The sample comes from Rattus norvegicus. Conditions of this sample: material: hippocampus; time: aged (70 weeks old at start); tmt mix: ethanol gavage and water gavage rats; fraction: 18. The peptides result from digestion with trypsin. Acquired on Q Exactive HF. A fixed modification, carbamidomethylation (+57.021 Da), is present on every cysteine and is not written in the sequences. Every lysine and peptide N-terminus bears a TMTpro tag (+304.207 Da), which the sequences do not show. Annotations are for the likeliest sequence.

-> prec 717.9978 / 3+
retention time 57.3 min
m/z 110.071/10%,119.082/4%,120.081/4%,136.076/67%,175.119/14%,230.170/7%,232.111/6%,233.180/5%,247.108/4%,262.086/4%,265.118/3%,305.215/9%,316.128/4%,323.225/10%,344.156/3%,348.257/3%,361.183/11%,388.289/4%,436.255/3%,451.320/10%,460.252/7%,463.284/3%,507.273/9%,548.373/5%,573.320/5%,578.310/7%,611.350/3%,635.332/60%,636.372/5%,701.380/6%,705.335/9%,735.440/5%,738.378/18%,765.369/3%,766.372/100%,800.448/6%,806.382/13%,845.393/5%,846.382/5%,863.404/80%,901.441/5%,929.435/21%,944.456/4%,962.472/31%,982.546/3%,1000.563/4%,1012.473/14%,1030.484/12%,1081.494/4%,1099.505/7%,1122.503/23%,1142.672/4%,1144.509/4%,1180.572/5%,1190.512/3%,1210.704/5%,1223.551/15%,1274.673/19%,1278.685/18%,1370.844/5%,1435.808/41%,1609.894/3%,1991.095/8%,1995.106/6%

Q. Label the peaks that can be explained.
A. 175.119 y1, 361.183 y3, 460.252 y4, 705.335 y6, 806.382 y7, 863.404 y8, 962.472 y9, 1122.503 y10, 1223.551 y11, 507.273 b2, 578.310 b3, 635.332 b4, 766.372 b5, 929.435 b6, 1030.484 b7, 1190.512 b8, 344.156 y3-NH3, 845.393 y8-H2O, 846.382 y8-NH3, 944.456 y9-H2O, 1012.473 b7-H2O, 738.378 a5, 901.441 a6, 247.108 int YT-H2O, 262.086 int TC, 265.118 int YT, 136.076 Y immonium, 305.215 cleaved tag

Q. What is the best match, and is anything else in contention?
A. SDAGMYTCVGTNMVGER
ID confidence: 99%
Other possibilities: n/a